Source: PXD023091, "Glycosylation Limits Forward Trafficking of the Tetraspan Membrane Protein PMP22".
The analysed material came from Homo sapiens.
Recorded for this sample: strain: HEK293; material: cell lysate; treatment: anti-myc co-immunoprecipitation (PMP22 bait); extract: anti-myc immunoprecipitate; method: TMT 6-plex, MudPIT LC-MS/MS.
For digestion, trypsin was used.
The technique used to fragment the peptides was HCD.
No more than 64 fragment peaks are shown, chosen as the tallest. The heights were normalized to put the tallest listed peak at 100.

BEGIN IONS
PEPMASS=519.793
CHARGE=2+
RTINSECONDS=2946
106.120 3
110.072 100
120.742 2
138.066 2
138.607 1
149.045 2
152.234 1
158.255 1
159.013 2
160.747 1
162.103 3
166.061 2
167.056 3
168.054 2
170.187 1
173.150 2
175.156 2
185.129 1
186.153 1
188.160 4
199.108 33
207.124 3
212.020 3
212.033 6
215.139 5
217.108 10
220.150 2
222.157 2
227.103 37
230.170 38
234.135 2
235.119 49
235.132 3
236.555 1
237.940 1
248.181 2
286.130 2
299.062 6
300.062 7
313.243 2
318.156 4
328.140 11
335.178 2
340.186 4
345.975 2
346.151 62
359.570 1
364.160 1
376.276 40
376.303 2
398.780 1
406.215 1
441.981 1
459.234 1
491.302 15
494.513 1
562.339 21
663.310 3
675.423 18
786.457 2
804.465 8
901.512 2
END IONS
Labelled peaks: 376.28 = y1+ +K[TMT6plex], 491.30 = y2+ +D, 562.34 = y3+ +A, 675.42 = y4+ +L, 804.47 = y5+ +E, 901.51 = y6+ +P, 235.12 = b2+ +HP, 364.16 = b3+ +E, 663.31 = b6+ +LAD, 786.46 = y5-H2O+, 217.11 = b2-H2O+, 346.15 = b3-H2O+, 459.23 = b4-H2O+, 207.12 = a2+, 185.13 = int(LA), 199.11 = int(PE-CO), 227.10 = int(PE), 340.19 = int(PEL), 110.07 = immonium H, 230.17 = cleaved tag
Assignment: HPELADK[TMT6plex] [99%]
Modified residues: a TMT 6/10/11-plex tag on K7 | Formula: C43[13C]4H76N11[15N]O14 | Share of listed intensity explained: 81% | Backbone bonds with an ion: 6 of 6 | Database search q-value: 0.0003 | Measured neutral mass: 1037.571 Da | Order not shown by the fragments: none